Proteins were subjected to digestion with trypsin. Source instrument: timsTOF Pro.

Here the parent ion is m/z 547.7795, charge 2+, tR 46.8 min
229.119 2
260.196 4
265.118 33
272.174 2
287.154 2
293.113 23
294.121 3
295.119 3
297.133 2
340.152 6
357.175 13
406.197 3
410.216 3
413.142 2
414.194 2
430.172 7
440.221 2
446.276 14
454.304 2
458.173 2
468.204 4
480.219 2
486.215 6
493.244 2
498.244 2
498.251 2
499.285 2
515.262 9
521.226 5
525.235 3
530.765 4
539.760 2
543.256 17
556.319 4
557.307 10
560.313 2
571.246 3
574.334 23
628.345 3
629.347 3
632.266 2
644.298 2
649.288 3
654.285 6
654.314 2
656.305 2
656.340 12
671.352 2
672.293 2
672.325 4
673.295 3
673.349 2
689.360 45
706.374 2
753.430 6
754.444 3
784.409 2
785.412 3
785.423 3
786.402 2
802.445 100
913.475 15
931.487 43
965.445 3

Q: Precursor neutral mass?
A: 1093.544 Da, obtained as 2 × (m/z − 1.00728).

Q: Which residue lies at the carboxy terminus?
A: Lysine (K)

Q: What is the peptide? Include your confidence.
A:
1) YELDQWLK: 0.99

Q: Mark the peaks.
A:
260.196 y2
446.276 y3
574.334 y4
689.360 y5
802.445 y6
931.487 y7
293.113 b2
406.197 b3
521.226 b4
649.288 b5
557.307 y4-NH3
671.352 y5-H2O
785.423 y6-NH3
913.475 y7-H2O
265.118 a2
229.119 int. LD
357.175 int. LDQ
430.172 int. DQW
543.256 int. LDQW

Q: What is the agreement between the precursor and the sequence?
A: Calculated m/z 547.7795 implies an error of 0.0 ppm.

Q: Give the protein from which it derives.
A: Sirohydrochlorin cobaltochelatase (QNN11_13205, A0AA95HPW0), residues 105 to 112; the same sequence is also encoded elsewhere (other genes: 4).